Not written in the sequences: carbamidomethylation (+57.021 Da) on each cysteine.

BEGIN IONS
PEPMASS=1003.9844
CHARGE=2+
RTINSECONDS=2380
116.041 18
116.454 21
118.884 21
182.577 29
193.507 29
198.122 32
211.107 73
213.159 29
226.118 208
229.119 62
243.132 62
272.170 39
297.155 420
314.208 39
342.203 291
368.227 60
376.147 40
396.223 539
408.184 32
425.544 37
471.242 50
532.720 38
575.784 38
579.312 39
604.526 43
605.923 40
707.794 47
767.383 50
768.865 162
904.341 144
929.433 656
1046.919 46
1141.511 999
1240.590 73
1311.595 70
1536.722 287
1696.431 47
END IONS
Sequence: (ac)-SVLEPQAVPDPEEGSSAPR (good)
Modifications: acetylation on the N-terminus
Formula: C85H135N23O33
Calculated mass: 2005.9593 Da
Matched intensity: 84%
Protein: Centrosomal AT-AC splicing factor (CENATAC, Q86UT8)
Organism: Homo sapiens
Measured neutral mass: 2005.954 Da
Labelled peaks: 272.170: y2+, 929.433: y9+, 1141.511: y11+, 1240.590: y12+, 1311.595: y13+, 1536.722: y15+, 768.865: y15++, 229.119: b2+, 342.203: b3+, 471.242: b4+, 767.383: b7+, 211.107: b2-H2O+, 314.208: a3+, 198.122: int PQ-CO, 213.159: int VL, 226.118: int PQ, 243.132: int LE, 297.155: int PQA, 396.223: int PQAV

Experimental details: Sample source (organism): Homo sapiens. Protease: trypsin. The technique used to fragment the peptides was HCD.